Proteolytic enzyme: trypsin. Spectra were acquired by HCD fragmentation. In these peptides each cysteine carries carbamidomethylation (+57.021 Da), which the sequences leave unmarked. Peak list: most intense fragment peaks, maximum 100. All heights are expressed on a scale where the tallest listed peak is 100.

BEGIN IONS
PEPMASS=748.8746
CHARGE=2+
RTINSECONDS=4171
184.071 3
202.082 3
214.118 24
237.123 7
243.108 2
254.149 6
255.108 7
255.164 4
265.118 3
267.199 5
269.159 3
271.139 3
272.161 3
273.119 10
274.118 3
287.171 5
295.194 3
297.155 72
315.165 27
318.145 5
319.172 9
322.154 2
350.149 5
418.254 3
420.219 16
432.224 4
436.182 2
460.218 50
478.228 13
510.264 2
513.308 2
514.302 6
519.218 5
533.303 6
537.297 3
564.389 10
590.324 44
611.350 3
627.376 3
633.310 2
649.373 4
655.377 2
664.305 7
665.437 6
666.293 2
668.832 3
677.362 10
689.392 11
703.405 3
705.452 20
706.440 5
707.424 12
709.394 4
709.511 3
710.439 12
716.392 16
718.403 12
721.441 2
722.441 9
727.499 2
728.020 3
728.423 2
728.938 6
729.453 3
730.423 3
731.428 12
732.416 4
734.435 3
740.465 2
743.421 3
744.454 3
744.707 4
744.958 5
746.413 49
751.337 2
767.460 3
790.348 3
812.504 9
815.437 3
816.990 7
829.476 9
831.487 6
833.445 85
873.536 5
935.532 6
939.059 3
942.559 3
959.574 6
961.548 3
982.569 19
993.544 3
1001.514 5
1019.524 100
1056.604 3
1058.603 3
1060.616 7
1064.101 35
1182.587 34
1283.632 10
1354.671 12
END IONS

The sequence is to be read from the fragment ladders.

The precursor m/z of 748.8746 at charge 2+ translates to a neutral mass of 1495.735 Da.

Take water plus a proton (19.018) as the start and read the y series from the C-terminus:
y? 319.172: +300.154 = a gap of unknown composition
y? 420.219: +101.047 = T
y? 533.303: +113.084 = L/I
y? 590.324: +57.021 = G
y? 689.392: +99.068 = V
y? 746.413: +57.021 = G
y? 833.445: +87.032 = S
y? 1019.524: +186.079 = W
y? 1182.587: +163.063 = Y
y? 1283.632: +101.045 = T
y? 1354.671: +71.039 = A
Last y -> MH+ (whole peptide): 142.07 = maybe A + A

b series, N-terminal residue first, counted from a proton (1.007):
b2 214.118: +213.111 = a mass that would fit G + R, or N + V
b3 315.165: +101.047 = T
b4 478.228: +163.063 = Y
b5 664.305: +186.077 = W
b6 751.337: +87.032 = S

These singly charged ions give only part of the sequence: [142.07 Da]ATYWSGVGLT[300.154 Da]. L is written for L/I.

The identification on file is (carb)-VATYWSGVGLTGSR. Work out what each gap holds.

- (carb)-V: calculated 142.074, observed 142.07
- GSR: calculated 300.155, observed 300.154
Peptide mass: 1495.742 Da (calculated).

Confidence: near certain
Peaks accounted for: b2 214.12; int. TY-28 237.12; int. GLT-18 254.15; int. TY 265.12; int. GLT 272.16; int. WS 274.12; a3 287.17; b3-18 297.16; b3 315.17; y3 319.17; int. YW-28 322.15; int. YW 350.15; y4 420.22; b4-18 460.22; b4 478.23; y10(2+) 510.26; y5 533.30; y6 590.32; y12-18(2+) 633.31; b5 664.31; y13-18(2+) 668.83; y7 689.39; y8 746.41; b6 751.34; b7-18 790.35; y9-18 815.44; y9 833.45; y10-18 1001.51; y10 1019.52; y11 1182.59; y12 1283.63; y13 1354.67